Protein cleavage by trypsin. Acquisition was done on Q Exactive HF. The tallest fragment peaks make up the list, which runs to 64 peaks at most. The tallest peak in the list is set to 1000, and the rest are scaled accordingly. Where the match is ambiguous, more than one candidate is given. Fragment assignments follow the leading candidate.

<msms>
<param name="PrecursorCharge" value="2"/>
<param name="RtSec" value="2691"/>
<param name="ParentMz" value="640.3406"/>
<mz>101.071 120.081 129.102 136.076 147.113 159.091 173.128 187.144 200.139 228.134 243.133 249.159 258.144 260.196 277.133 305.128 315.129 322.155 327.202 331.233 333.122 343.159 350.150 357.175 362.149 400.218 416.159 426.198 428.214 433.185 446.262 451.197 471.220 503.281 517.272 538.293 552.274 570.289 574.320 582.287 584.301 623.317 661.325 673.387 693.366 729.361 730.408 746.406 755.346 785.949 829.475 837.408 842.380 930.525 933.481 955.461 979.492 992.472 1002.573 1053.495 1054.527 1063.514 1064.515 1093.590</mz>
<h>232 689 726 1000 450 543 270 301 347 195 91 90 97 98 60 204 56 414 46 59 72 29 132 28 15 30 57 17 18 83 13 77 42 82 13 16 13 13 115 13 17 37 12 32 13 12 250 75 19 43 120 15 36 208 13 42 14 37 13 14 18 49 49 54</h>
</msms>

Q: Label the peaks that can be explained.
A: 147.113 y1 +K, 260.196 y2 +I, 331.233 y3 +A, 446.262 y4 +N[Deamidated], 503.281 y5 +G, 574.320 y6 +A, 673.387 y7 +V, 730.408 y8 +G, 829.475 y9 +V, 930.525 y10 +T, 1093.590 y11 +Y, 350.150 b2 +WY, 451.197 b3 +T, 129.102 y1-H2O, 538.293 y11-H2O++, 433.185 b3-H2O, 322.155 a2, 228.134 int GVA, 258.144 int TVG, 315.129 int AGN[Deamidated]A, 327.202 int VGVA, 343.159 int VAGN[Deamidated], 357.175 int GN[Deamidated]AI, 136.076 imm. Y, 159.091 imm. W

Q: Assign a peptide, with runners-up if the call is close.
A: {"WYTVGVAGN[Deamidated]AIK": "confident"}

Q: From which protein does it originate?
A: Lipocalin 2 (LCN2, E1B6Z6), residues 68 to 79.

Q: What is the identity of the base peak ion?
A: Peak at m/z 136.076, assigned imm. Y: the immonium ion of tyrosine.

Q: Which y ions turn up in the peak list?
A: y1, y2, y3, y4, y5, y6, y7, y8, y9, y10 and y11.

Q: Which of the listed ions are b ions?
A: b2 and b3.